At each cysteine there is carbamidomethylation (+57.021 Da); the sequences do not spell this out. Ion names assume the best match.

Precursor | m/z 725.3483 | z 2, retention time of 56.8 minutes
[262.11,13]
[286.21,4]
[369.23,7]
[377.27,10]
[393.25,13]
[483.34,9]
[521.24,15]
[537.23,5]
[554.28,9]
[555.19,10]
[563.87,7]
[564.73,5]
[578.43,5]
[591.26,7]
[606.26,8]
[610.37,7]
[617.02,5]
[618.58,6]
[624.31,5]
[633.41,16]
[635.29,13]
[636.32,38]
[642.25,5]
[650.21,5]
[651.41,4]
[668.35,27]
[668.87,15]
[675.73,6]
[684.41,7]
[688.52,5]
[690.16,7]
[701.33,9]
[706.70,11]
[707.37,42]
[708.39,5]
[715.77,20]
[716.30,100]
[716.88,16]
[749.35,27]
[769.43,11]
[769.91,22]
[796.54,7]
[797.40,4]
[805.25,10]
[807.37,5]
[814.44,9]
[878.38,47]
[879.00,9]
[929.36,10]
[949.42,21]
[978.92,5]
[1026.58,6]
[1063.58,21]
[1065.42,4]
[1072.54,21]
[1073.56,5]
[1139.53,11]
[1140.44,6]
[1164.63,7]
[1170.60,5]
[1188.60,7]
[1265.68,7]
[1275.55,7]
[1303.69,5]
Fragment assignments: y2 +SR = 262.11 | y3 +M = 393.25 | y4 +Q = 521.24 | y5 +D = 636.32 | y6 +L = 749.35 | y7 +E = 878.38 | y8 +A = 949.42 | y9 +N = 1063.58 | y10 +T = 1164.63 | y11 +T = 1265.68 | y11++ = 633.41 | y12++ +A = 668.87 | b3 +LAT = 286.21 | b7 = 701.33 | b8 +L = 814.44 | b9 +D = 929.36 | b11 +QM = 1188.60 | b12 +S = 1275.55 | y11-H2O++ = 624.31 | b4-H2O = 369.23 | b5-H2O = 483.34 | b6-H2O = 554.28 | b6-NH3 = 555.19 | b7-NH3 = 684.41 | b8-H2O = 796.54 | b11-H2O = 1170.60 | precursor-H2O++ = 716.30
Candidates:
- LATTNAELDQMSR	confident
Modified residues: none
Mass error: -7.5 ppm
Explained intensity: 56%
Bonds covered: 12 of 12
Source protein: Uncharacterized protein (AB1Y20_001093, A0AB34JCY3)
Organism: Prymnesium parvum
Residues the ladder does not order: none

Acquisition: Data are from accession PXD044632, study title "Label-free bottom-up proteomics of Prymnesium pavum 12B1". Biological source: Prymnesium parvum. Sample details: strain: 12B1; material: lyophilized cell pellet; extract: tryptic peptides (urea/SDS lysate). Enzyme used for proteolysis: trypsin. The peptide ions were fragmented by CID; the mass spectrometer was Orbitrap Fusion. Low-resolution MS/MS; allow 0.5 m/z on fragment masses.